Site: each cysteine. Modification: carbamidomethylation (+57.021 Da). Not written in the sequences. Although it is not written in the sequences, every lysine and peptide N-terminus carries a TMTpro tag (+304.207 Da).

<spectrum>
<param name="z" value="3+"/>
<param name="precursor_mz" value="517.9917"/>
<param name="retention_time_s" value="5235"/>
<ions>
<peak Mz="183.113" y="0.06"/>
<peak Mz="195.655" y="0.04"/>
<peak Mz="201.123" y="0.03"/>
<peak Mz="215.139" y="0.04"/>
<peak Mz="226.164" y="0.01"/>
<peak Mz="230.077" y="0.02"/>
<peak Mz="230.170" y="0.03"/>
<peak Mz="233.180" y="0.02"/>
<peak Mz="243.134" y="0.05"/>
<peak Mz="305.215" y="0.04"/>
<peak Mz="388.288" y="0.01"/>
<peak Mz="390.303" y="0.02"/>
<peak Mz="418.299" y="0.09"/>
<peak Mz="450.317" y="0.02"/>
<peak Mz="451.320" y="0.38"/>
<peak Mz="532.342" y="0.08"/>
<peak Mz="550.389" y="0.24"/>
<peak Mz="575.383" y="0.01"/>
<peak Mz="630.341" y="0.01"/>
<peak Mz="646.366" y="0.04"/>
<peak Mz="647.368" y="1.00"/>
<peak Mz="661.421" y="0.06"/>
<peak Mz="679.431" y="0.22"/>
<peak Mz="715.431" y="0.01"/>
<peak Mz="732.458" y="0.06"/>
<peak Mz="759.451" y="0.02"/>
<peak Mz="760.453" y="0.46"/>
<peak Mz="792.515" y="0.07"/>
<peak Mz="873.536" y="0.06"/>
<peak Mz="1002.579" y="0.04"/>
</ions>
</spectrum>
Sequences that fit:
1. INDIIEVK (prob. 0.99)
Modifications: only the fixed ones | Chemical formula: C58[13C]14H124N12[15N]4O20 | Calculated mass: 1550.9529 Da | Precursor error: +0.2 ppm | Explained intensity: 91%
Annotation:
647.368  b3
760.453  b4
451.320  y1
550.389  y2
679.431  y3
418.299  b1
532.342  b2
792.515  y4
732.458  a4
873.536  b5
661.421  y3-H2O
243.134  IE internal
305.215  intact tag
1002.579  b6
215.139  IE-CO internal
390.303  a1
230.077  ND internal
226.164  y1++
630.341  b3-NH3

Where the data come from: The sample originates from Rattus norvegicus. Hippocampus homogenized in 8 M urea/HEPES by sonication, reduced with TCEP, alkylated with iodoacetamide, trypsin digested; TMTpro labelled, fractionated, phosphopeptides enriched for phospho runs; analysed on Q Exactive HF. Conditions of this sample: material: hippocampus; time: young adult (8 weeks old at start); tmt mix: ethanol gavage and water gavage rats; fraction: 5. The proteins were cleaved with trypsin. Instrument of acquisition: Q Exactive HF.